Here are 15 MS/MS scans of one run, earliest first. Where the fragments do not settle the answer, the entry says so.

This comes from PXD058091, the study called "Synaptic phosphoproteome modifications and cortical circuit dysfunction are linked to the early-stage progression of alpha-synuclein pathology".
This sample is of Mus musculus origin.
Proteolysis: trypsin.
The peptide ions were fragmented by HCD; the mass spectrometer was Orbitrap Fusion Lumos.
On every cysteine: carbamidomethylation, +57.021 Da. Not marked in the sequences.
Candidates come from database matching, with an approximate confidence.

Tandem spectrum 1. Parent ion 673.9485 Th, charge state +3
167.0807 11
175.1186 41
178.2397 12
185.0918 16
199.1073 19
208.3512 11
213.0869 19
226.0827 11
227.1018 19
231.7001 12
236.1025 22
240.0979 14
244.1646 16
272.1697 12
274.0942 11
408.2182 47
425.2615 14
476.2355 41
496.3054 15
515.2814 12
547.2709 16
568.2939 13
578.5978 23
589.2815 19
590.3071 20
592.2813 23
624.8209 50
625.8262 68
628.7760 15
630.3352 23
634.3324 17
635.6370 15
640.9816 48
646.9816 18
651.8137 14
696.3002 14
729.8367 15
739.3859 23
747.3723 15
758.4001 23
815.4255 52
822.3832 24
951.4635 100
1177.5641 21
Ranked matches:
1) STS(+79.97)PCQTPEPDNEAHIR selected as M+1 (45%)
2) STSPCQT(+79.97)PEPDNEAHIR selected as M+1 (15%)
3) S(+79.97)TSPCQTPEPDNEAHIR selected as M+1 (15%)
4) ST(+79.97)SPCQTPEPDNEAHIR selected as M+1 (10%)
Source protein: Ubiquitin carboxyl-terminal hydrolase 20 (Usp20, Q8C6M1) | Species: Mus musculus
Peak identities (best match):
y8 951.4635
y8^2 476.2355
y1 175.1186
y6 739.3859
y10 1177.5641
y10^2 589.2815
y4 496.3054
y3 425.2615

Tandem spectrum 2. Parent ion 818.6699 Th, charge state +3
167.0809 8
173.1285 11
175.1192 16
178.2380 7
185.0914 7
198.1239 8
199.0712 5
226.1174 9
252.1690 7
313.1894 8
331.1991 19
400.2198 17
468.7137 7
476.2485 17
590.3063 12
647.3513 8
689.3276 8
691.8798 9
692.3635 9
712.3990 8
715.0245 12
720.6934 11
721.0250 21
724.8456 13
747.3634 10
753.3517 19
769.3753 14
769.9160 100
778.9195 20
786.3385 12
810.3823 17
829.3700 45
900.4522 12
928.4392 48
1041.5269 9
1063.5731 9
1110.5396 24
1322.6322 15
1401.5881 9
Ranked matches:
1) SPERTEEVLS(+79.97)PDGS(+79.97)PSKS(+79.97)PSK (85%)
Modifications: phosphorylation on S10, phosphorylation on S14 and phosphorylation on S18 | Bonds covered: 6 of 20 | Source protein: Gamma-adducin (Add3, Q9QYB5) | Species: Mus musculus | Order not fixed by the main ion series: S1-P2, E3-E7, S10-S14, P15-S18, P19-K21
Peak identities:
b8 928.4392
b7 829.3700
b10-98 1110.5396
y3 331.1991
y7 810.3823
y4-98 400.2198
b12-98 1322.6322
b9 1041.5269
y7-98 712.3990
b2-18 167.0809
y3-18 313.1894
b2 185.0914
y9-98^2 468.7137

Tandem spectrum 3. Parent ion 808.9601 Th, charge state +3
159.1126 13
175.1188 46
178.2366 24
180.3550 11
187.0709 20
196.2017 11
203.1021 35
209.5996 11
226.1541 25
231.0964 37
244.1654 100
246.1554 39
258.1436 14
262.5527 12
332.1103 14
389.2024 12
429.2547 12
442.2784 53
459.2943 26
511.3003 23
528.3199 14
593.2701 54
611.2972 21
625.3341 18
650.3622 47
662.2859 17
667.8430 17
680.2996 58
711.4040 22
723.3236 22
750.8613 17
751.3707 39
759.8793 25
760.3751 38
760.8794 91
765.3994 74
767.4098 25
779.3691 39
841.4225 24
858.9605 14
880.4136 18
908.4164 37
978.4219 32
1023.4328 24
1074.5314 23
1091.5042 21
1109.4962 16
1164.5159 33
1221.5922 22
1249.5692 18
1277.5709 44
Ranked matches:
1) RASYDSVEDS(+79.97)S(+79.97)ESENS(+79.97)PVAR (75%)
2) RASYDSVEDS(+79.97)SES(+79.97)ENS(+79.97)PVAR (10%)
3) RASYDSVEDSS(+79.97)ES(+79.97)ENS(+79.97)PVAR (10%)
Source protein: Protein piccolo (Pclo, Q9QYX7) | Species: Mus musculus
Peak identities (best match):
b6 680.2996
b5 593.2701
y4 442.2784
y1 175.1188
y2 246.1554
b7 779.3691
a7 751.3707
b8 908.4164
y8-98 841.4225
b9 1023.4328
y5-98 511.3003
y6 723.3236
a8 880.4136
y6-98 625.3341
b6-18 662.2859

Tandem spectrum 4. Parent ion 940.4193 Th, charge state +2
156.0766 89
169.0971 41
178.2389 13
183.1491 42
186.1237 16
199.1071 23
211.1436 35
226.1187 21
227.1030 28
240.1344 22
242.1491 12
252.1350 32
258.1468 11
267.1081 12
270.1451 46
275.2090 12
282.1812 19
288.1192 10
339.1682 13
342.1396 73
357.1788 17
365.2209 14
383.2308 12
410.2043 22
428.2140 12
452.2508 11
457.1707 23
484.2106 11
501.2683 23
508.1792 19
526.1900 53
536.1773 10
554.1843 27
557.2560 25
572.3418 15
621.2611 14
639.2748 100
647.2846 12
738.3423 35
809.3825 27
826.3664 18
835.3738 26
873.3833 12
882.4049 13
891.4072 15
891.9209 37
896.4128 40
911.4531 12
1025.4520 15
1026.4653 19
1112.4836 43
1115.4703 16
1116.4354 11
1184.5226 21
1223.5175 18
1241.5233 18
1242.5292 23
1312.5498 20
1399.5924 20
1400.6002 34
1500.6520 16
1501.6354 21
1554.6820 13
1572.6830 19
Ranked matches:
1) LPATS(+79.97)AESESAVISN(+0.98)GEH (70%)
Peak identities:
y6-18 639.2748
y1 156.0766
y3 342.1396
y5-18 526.1900
int(PAT) 270.1451
y11-18 1112.4836
a2 183.1491
int(PA) 169.0971
y9-18 896.4128
b2 211.1436
y7-18 738.3423
y14-98 iso1 1400.6002
int(PAT-18) 252.1350
y8-18 809.3825
y4 457.1707
y12-18 iso1 1242.5292
int(SAV-18) 240.1344
y13-18 1312.5498
y14-98 1399.5924
int(PATS(+79.97)A) 508.1792
b3 282.1812
b11-98 1026.4653
y12-18 1241.5233
b12 1223.5175
y15-98 1500.6520
precursor-98^2 891.4072
y10-18 1025.4520
b6 621.2611
b4-18 365.2209
b4 383.2308
y2-18 267.1081
b5-98 452.2508
int(SAV) 258.1468
int(AES) 288.1192

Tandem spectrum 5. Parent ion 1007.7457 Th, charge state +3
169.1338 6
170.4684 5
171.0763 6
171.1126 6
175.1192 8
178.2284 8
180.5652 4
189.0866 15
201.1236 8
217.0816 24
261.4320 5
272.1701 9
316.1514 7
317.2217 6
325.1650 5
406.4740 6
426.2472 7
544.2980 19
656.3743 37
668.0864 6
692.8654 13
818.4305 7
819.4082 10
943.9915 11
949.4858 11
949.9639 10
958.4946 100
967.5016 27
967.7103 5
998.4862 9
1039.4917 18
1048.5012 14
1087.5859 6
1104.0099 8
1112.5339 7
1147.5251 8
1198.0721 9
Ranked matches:
1) SEVTS(+79.97)QS(+79.97)GLSNSSDS(+79.97)LDSSTRPPSVTR (25%)
2) SEVT(+79.97)SQS(+79.97)GLSNSSDS(+79.97)LDSSTRPPSVTR (15%)
3) SEVT(+79.97)S(+79.97)QSGLSNSSDS(+79.97)LDSSTRPPSVTR (15%)
Peak identities (best match):
y6 656.3743
b2 217.0816
y10^2 544.2980
a2 189.0866
y13-98^2 692.8654
y1 175.1192
b3 316.1514
y10 1087.5859

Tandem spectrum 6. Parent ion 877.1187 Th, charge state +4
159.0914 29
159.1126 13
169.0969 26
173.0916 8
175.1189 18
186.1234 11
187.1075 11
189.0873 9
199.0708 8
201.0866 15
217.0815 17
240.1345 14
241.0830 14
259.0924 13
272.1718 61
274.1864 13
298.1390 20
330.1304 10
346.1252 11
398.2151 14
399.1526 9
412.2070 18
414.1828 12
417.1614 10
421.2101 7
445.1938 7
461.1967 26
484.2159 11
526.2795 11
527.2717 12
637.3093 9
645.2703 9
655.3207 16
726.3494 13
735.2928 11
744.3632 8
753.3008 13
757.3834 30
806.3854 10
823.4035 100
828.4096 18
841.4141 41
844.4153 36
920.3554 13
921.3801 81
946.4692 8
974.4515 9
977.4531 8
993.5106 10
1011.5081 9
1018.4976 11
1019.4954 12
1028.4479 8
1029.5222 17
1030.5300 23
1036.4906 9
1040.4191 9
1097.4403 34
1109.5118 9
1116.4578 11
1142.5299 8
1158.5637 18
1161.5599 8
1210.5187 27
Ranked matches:
1) VSEEAES(+79.97)QQWDTSKGDQVSQNGLPAEQGS(+79.97)PR selected as M+1 (65%)
2) VSEEAESQQWDTS(+79.97)KGDQVSQNGLPAEQGS(+79.97)PR selected as M+1 (10%)
3) VSEEAESQQWDTSKGDQVS(+79.97)QNGLPAEQGS(+79.97)PR selected as M+1 (5%)
4) VSEEAESQQWDT(+79.97)SKGDQVSQNGLPAEQGS(+79.97)PR selected as M+1 (5%)
Source protein: Spectrin beta chain, non-erythrocytic 1 (Sptbn1, Q62261) | Species: Mus musculus
Peak identities (best match):
y8-98 823.4035
y8 921.3801
y2 272.1718
immonium W 159.0914
y22-17^2 1210.5187
y8^2 461.1967
b2-18 169.0969
b3-18 298.1390
y1 175.1189
y8-98^2 412.2070
int(SE) 217.0815
y6-98 655.3207
int(EA) 201.0866
int(EE-18) 241.0830
y4-98 398.2151
a2 159.1126
y6 753.3008
y7-98 726.3494
b16-18^2 920.3554
int(EE) 259.0924
y20-98^2 1019.4954
int(SEE) 346.1252
y5-98 526.2795
int(KG) 186.1234
b2 187.1075
int(SEEA) 417.1614
int(EEA) 330.1304
y10-98 993.5106
b6 645.2703
y18^2 974.4515
int(TS) 189.0873
int(SE-18) 199.0708
int(EA-28) 173.0916
b4 445.1938

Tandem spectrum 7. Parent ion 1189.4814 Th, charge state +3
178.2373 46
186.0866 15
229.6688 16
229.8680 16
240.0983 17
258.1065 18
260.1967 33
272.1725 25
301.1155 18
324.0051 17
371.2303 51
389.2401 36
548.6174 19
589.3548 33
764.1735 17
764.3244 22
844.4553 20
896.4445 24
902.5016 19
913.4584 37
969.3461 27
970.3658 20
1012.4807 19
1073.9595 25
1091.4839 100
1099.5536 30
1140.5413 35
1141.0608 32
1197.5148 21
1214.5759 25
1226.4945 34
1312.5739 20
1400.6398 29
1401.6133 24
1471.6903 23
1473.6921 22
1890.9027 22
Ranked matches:
1) GQDNQDSSHQESSLQQEAGEDS(+79.97)VSS(+79.97)GETVELK selected as M+1 (20%)
2) GQDNQDSSHQESSLQQEAGEDSVS(+79.97)S(+79.97)GETVELK selected as M+1 (15%)
3) GQDNQDSSHQESSLQQEAGEDS(+79.97)VS(+79.97)SGETVELK selected as M+1 (10%)
Peak identities (best match):
y3-18 371.2303
y3 389.2401
y22-17^2 1226.4945
y5 589.3548
y2 260.1967
y12-98 1312.5739
int(EAG) 258.1065
b3 301.1155
int(EAG-18) 240.0983
b2 186.0866

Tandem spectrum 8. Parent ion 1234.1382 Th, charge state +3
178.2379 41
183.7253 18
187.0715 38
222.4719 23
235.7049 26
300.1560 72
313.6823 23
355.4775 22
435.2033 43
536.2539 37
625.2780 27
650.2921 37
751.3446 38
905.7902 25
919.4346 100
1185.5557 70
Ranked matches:
1) EGILADCEKETCS(+79.97)PVSEGEEFS(+79.97)S(+79.97)PATNTCGAK (20%)
2) EGILADCEKETCS(+79.97)PVS(+79.97)EGEEFSS(+79.97)PATNTCGAK (15%)
3) EGILADCEKET(+79.97)CS(+79.97)PVSEGEEFSS(+79.97)PATNTCGAK (5%)
Peak identities (best match):
y9 919.4346
b3 300.1560
y4 435.2033
b2 187.0715
y7 751.3446
y5 536.2539
y6 650.2921

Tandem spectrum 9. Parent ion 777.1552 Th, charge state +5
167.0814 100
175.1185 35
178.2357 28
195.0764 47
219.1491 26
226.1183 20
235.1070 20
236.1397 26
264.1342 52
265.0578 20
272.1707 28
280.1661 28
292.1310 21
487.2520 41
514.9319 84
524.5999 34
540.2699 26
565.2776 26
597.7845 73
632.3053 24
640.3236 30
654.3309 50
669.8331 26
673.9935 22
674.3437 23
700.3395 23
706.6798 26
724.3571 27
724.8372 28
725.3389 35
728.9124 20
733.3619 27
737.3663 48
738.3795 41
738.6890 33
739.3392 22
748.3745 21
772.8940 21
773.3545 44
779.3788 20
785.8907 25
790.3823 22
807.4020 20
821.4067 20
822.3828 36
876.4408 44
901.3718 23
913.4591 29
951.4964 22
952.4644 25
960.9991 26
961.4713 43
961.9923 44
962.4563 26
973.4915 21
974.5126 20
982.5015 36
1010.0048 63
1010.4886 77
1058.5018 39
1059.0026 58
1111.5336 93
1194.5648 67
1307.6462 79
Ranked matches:
1) VKEVHDELEDLPS(+79.97)PPPPLS(+79.97)PPPTTS(+79.97)PHKQTEDK (70%)
2) VKEVHDELEDLPS(+79.97)PPPPLS(+79.97)PPPTT(+79.97)SPHKQTEDK (10%)
3) VKEVHDELEDLPS(+79.97)PPPPLS(+79.97)PPPT(+79.97)TSPHKQTEDK (10%)
Source protein: Gephyrin (Gphn, Q8BUV3) | Species: Mus musculus
Peak identities (best match):
b11 1307.6462
b10^2 597.7845
b10 1194.5648
y19-98^2 iso1 1059.0026
b11^2 654.3309
b13-98^2 737.3663
y13^2 773.3545
y17-98^2 961.4713
int(KQTE) 487.2520
y19-98^2 1058.5018
y8 982.5015
y12^2 iso1 725.3389
y12^2 724.8372
y13-98^2 724.3571
b9^2 540.2699
b14-98^2 785.8907
y14-98^2 772.8940
y6 748.3745

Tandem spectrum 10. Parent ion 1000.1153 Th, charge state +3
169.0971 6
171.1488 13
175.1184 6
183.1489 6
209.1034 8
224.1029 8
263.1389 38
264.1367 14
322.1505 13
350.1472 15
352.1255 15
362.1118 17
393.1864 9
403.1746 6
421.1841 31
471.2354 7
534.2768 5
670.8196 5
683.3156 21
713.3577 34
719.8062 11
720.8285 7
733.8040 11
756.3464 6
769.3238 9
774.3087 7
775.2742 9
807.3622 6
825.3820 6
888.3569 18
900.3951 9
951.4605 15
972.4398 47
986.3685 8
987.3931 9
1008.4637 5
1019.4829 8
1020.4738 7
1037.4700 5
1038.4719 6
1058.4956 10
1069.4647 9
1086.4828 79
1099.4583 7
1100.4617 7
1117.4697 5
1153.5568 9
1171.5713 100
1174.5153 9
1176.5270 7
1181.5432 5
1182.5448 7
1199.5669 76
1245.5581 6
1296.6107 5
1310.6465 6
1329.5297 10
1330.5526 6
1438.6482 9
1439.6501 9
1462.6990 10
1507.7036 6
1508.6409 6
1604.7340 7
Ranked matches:
1) VVGGREN(+0.98)GSDNLPPS(+79.97)PGSGDQTLPDHAPF (90%)
Modifications: deamidation on N7 and phosphorylation on S15 | Bonds covered: 8 of 28 | Source protein: Tumor protein D54 (Tpd52l2, Q9CYZ2) | Species: Mus musculus | Order not fixed by the main ion series: V1-N7, G8-D10, P14-L23, P24-D25, H26-A27, P28-F29
Peak identities:
a12 1171.5713
b11 1086.4828
b12 1199.5669
b10 972.4398
y2 263.1389
b7 713.3577
int(PDHA) 421.1841
y6 683.3156
int(PPS(+79.97)) 362.1118
int(PDH) 350.1472
a2 171.1488
b15-98 1462.6990
b11-17 1069.4647
int(HA) 209.1034
y4 471.2354
b12-17 1182.5448
y16-98 1604.7340
int(AP) 169.0971
b13 1296.6107

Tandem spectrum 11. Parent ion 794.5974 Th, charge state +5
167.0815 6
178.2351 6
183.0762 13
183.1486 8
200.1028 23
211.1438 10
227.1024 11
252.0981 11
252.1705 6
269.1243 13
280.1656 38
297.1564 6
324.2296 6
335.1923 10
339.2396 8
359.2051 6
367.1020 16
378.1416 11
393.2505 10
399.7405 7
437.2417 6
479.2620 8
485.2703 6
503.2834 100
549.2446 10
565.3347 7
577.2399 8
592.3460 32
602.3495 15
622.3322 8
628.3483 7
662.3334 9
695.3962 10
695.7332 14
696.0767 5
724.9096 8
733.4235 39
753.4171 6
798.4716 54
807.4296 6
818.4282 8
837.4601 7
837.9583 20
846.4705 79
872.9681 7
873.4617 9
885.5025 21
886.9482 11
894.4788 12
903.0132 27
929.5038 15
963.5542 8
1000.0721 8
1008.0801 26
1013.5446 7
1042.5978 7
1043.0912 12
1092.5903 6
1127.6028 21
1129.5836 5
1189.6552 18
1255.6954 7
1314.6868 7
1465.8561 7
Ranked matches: unknown

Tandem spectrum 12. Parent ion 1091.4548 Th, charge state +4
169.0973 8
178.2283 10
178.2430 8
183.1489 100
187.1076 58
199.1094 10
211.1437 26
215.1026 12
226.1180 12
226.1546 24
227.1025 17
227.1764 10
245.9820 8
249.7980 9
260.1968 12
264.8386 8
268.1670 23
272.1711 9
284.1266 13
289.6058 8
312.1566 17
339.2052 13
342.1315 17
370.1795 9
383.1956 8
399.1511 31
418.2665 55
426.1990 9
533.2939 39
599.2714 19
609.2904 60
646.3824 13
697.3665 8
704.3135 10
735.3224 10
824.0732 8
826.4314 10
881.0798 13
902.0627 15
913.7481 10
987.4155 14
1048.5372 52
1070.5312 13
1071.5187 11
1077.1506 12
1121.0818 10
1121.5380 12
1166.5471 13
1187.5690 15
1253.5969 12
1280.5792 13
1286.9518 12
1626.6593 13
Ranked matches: unassigned

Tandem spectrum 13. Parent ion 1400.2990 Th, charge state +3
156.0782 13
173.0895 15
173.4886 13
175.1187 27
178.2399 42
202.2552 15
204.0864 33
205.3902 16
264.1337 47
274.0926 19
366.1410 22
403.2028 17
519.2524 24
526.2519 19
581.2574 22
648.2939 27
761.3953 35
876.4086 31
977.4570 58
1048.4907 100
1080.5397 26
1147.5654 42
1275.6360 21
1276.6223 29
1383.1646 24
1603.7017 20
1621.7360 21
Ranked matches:
1) IEENAETPALEDSLSS(+79.97)PLESQQQCWQVATDIENTER selected as M+1 (30%)
2) IEENAET(+79.97)PALEDSLSSPLESQQQCWQVATDIENTER selected as M+1 (30%)
3) IEENAETPALEDSLS(+79.97)SPLESQQQCWQVATDIENTER selected as M+1 (10%)
4) IEENAETPALEDSLSSPLES(+79.97)QQQCWQVATDIENTER selected as M+1 (10%)
Peak identities (best match):
y9 1048.4907
y8 977.4570
y10 1147.5654
y7 876.4086
y5 648.2939
y1 175.1187
y4 519.2524
y11 1275.6360
y13 1621.7360
y13-18 1603.7017
int(PALED) 526.2519

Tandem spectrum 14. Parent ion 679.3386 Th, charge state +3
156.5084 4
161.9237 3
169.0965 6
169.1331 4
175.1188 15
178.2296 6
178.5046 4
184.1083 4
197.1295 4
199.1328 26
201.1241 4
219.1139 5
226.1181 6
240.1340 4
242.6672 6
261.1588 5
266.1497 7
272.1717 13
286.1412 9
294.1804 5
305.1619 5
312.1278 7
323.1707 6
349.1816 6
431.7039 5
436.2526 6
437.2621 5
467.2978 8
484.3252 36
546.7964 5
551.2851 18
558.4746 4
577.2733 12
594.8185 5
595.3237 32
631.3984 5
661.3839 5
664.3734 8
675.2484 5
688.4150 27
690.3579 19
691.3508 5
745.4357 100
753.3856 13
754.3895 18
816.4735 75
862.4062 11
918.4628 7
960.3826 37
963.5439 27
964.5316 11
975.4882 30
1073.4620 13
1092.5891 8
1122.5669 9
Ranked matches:
1) GGNT(+79.97)PPALGDLFAGGFPVLR (99%)
Modifications: phosphorylation on T4 | Bonds covered: 9 of 19 | Source protein: WAS/WASL-interacting protein family member 3 (Wipf3, P0C7L0) | Species: Mus musculus | Order not fixed by the main ion series: G1-A7, L8-D10, P17-L19
Peak identities:
y7 745.4357
y8 816.4735
b10 960.3826
y4 484.3252
b11-98 975.4882
y6 688.4150
y9 963.5439
b8-98 690.3579
int(PPALGD) 551.2851
y1 175.1188
b11 1073.4620
b7-98 577.2733
b10-98 862.4062
int(LGD) 286.1412
b12-98 1122.5669
y4-17 467.2978
b4-98 312.1278
int(PPA) 266.1497
int(PPALG) 436.2526
y4^2 242.6672
int(PA) 169.0965
y5 631.3984
b7 675.2484
int(LF) 261.1588
int(FA) 219.1139
int(PV) 197.1295
int(PV-28) 169.1331

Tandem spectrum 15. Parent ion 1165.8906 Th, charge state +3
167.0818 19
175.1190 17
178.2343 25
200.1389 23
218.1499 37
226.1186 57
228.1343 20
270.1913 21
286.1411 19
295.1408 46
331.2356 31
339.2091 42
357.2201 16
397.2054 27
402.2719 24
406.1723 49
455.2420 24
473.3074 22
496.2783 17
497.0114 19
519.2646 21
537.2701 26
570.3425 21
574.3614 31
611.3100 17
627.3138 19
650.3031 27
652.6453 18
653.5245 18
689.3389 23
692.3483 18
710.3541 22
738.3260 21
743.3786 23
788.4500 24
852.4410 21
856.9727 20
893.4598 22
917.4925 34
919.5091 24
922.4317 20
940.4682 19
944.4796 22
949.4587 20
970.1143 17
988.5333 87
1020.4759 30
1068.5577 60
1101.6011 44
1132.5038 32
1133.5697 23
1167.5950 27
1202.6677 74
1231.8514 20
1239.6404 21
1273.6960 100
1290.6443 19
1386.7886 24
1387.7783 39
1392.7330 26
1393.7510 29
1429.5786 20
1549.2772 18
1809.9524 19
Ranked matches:
1) RLS(+79.97)NVSSSGS(+79.97)INLLES(+79.97)PQLATLAEDVTAALAK (15%)
2) RLSNVS(+79.97)SSGS(+79.97)INLLES(+79.97)PQLATLAEDVTAALAK (10%)
3) RLS(+79.97)NVSSS(+79.97)GSINLLES(+79.97)PQLATLAEDVTAALAK (10%)
4) RLS(+79.97)NVS(+79.97)SSGSINLLES(+79.97)PQLATLAEDVTAALAK (10%)
Peak identities (best match):
y13 1273.6960
y10 988.5333
y12 1202.6677
y11 1101.6011
b3-98 339.2091
y2 218.1499
y9 917.4925
y3 331.2356
y6 574.3614
b5 650.3031
y4 402.2719
y14 1386.7886
y8 788.4500
b13-98^2 689.3389
y2-18 200.1389
y5 473.3074
b13^2 738.3260
b2 270.1913
y18-98 1809.9524